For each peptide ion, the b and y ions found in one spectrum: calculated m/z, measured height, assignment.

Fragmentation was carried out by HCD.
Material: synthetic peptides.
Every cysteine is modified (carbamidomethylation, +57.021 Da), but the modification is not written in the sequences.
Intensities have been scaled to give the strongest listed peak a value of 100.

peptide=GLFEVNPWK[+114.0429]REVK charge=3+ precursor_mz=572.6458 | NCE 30
773.412 100 "y(11)++"
635.357 51 "y(9)++"
699.878 49 "y(10)++"
528.801 26 "y(7)++"
585.823 24 "y(8)++"
171.113 13 "b(2)"
1056.595 12 "y(7)"
246.181 6 "y(2)"
147.113 5 "y(1)"
318.181 4 "b(3)"
531.325 3 "y(4)"
1170.638 3 "y(8)"
959.542 2 "y(6)"
447.224 1 "b(4)"
480.275 1 "y(6)++"

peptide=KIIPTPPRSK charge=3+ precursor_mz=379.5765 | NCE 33
584.352 100 "y(5)"
487.299 86 "y(4)"
355.270 35 "b(3)"
292.679 24 "y(5)++"
147.113 16 "y(1)"
685.399 11 "y(6)"
782.452 11 "y(7)"
452.323 8 "b(4)"
553.371 7 "b(5)"
390.246 6 "y(3)"
391.730 5 "y(7)++"
242.186 4 "b(2)"
234.145 2 "y(2)"

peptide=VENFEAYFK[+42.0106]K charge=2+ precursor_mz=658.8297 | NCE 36
317.218 100 "y(2)"
464.287 80 "y(3)"
229.118 67 "b(2)"
698.387 55 "y(5)"
627.350 45 "y(4)"
827.430 43 "y(6)"
974.498 25 "y(7)"
343.161 21 "b(3)"
147.113 20 "y(1)"
1088.541 10 "y(8)"

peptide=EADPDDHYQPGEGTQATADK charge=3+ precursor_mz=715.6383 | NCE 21
537.757 100 "y(11)++"
915.400 31 "y(17)++"
1074.506 31 "y(11)"
791.389 26 "y(8)"
972.914 19 "y(18)++"
536.204 10 "b(9)++"
1071.401 10 "b(9)"
201.087 7 "b(2)"
920.432 7 "y(9)"
316.114 6 "b(3)"
505.262 6 "y(5)"
633.320 6 "y(6)"
977.453 6 "y(10)"
677.763 5 "b(12)++"
734.368 5 "y(7)"
434.225 4 "y(4)"
333.177 3 "y(3)"
396.198 3 "y(8)++"
528.194 3 "b(5)"
943.343 3 "b(8)"
262.140 2 "y(2)"
367.688 2 "y(7)++"
601.786 2 "y(12)++"
613.241 2 "b(11)++"
809.361 2 "y(15)++"
866.874 2 "y(16)++"
1008.432 2 "y(19)++"
147.113 1 "y(1)"
317.164 1 "y(6)++"
460.720 1 "y(9)++"
706.273 1 "b(13)++"

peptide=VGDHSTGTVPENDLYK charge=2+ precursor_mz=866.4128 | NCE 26
878.425 100 "y(7)"
854.400 67 "b(9)"
1323.643 38 "y(12)"
730.854 30 "y(13)++"
1135.563 28 "y(10)"
1236.611 27 "y(11)"
496.215 25 "b(5)"
310.176 19 "y(2)"
409.183 18 "b(4)"
816.879 18 "y(15)++"
1078.542 17 "y(9)"
977.494 15 "y(8)"
597.263 14 "b(6)"
147.113 13 "y(1)"

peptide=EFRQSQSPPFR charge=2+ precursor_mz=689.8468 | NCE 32
625.325 100 "y(10)++"
516.293 31 "y(4)"
175.119 26 "y(1)"
863.401 23 "b(7)"
818.416 17 "y(7)"
946.474 17 "y(8)"
603.325 13 "y(5)"
433.219 10 "b(3)"
1204.575 7 "b(10)"
731.383 6 "y(6)"
419.240 5 "y(3)"
551.791 5 "y(9)++"
776.369 5 "b(6)"
480.730 3 "b(8)++"
648.310 3 "b(5)"
277.118 2 "b(2)"
432.204 2 "b(7)++"
529.257 2 "b(9)++"
561.278 2 "b(4)"
322.187 1 "y(2)"

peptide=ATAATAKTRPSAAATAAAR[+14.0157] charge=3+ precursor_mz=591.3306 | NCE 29
729.413 100 "y(15)++"
800.450 72 "y(17)++"
678.889 69 "y(14)++"
764.931 60 "y(16)++"
643.370 48 "y(13)++"
579.323 34 "y(12)++"
173.092 19 "b(2)"
244.129 15 "b(3)"
315.166 10 "b(4)"
436.751 9 "b(9)++"
900.490 7 "y(10)"
528.793 6 "b(11)++"
850.974 6 "y(18)++"
503.294 3 "y(5)"
645.368 3 "y(7)"
189.135 2 "y(1)"
331.209 2 "y(3)"
416.214 2 "b(5)"
574.331 2 "y(6)"

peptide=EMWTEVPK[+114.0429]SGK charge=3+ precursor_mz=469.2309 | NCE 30
630.357 100 "y(5)"
315.682 61 "y(5)++"
291.166 15 "y(3)"
533.304 14 "y(4)"
729.425 10 "y(6)"
147.113 5 "y(1)"
858.468 5 "y(7)"
204.134 4 "y(2)"
261.090 4 "b(2)"
365.216 4 "y(6)++"
548.217 4 "b(4)"
677.260 4 "b(5)"
959.516 4 "y(8)"
447.170 3 "b(3)"
480.261 1 "y(8)++"

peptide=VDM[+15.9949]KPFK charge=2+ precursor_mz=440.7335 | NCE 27
781.391 100 "y(6)"
333.686 92 "y(5)++"
666.364 45 "y(5)"
215.103 34 "b(2)"
147.113 33 "y(1)"
391.234 29 "y(3)"
519.329 18 "y(4)"
294.181 10 "y(2)"
734.354 10 "b(6)"
362.138 9 "b(3)"
490.233 9 "b(4)"

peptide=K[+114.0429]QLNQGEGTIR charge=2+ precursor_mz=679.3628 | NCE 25
987.522 100 "y(9)"
874.438 56 "y(8)"
632.336 36 "y(6)"
371.204 35 "b(2)"
484.288 33 "b(3)"
760.395 25 "y(7)"
446.272 20 "y(4)"
1115.580 16 "y(10)"
726.389 14 "b(5)"
598.331 10 "b(4)"
912.453 10 "b(7)"
175.119 9 "y(1)"
1183.607 7 "b(10)"
575.315 5 "y(5)"
288.203 4 "y(2)"
389.251 3 "y(3)"
783.411 3 "b(6)"

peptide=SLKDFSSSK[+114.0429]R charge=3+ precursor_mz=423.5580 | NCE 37
591.314 100 "b(5)"
504.289 72 "y(3)"
175.119 55 "y(1)"
444.245 34 "b(4)"
678.346 28 "b(6)"
417.257 27 "y(2)"
940.448 18 "y(7)"
201.123 14 "b(2)"
825.421 14 "y(6)"
296.164 3 "y(4)++"
329.218 3 "b(3)"
534.775 3 "y(8)++"
252.648 2 "y(3)++"

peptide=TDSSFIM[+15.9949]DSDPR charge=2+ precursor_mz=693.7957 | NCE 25
272.172 100 "y(2)"
736.293 26 "y(6)"
849.377 22 "y(7)"
217.082 14 "b(2)"
1115.420 12 "b(10)"
996.445 10 "y(8)"
589.258 9 "y(5)"
538.214 7 "b(5)"
1083.478 7 "y(9)"
1170.510 7 "y(10)"
304.114 6 "b(3)"
585.758 6 "y(10)++"
651.298 6 "b(6)"
391.146 3 "b(4)"
474.231 3 "y(4)"
498.726 3 "y(8)++"
387.199 2 "y(3)"
798.334 2 "b(7)"
913.361 2 "b(8)"
175.119 1 "y(1)"
425.192 1 "y(7)++"
542.242 1 "y(9)++"

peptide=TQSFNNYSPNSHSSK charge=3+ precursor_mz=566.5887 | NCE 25
734.826 100 "y(13)++"
756.363 68 "y(7)"
230.114 47 "b(2)"
843.396 36 "y(8)"
378.685 27 "y(7)++"
617.776 21 "y(11)++"
692.300 20 "b(6)"
691.310 13 "y(12)++"
422.201 9 "y(8)++"
321.177 6 "y(3)"
1006.459 6 "y(9)"
147.113 4 "y(1)"
317.146 4 "b(3)"
545.268 4 "y(5)"
560.755 4 "y(10)++"
458.236 3 "y(4)"
503.733 3 "y(9)++"
578.257 3 "b(5)"
798.856 3 "y(14)++"
855.363 3 "b(7)"
234.145 2 "y(2)"
659.311 2 "y(6)"
1120.502 2 "y(10)"
1234.545 2 "y(11)"